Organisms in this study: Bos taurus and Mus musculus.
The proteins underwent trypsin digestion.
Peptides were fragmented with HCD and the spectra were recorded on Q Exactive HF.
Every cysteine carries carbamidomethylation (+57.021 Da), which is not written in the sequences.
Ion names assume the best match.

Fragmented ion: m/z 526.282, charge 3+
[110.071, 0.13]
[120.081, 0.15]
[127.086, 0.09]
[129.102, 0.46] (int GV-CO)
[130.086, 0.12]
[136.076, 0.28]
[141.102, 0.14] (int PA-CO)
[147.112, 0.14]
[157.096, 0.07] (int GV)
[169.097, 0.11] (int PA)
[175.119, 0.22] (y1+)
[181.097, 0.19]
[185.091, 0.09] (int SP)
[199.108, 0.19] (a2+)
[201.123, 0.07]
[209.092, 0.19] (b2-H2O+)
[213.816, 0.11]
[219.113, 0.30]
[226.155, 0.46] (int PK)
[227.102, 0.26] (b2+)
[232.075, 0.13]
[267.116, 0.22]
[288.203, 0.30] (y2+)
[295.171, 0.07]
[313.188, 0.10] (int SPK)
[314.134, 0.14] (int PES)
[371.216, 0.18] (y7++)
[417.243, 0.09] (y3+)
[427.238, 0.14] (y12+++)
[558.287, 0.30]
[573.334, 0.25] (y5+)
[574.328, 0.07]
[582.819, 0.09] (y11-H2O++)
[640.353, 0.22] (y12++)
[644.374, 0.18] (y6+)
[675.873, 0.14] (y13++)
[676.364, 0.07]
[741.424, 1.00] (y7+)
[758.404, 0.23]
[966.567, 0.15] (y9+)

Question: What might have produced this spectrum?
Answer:
- EPAPESPKPAGVEIR [very high, 99%]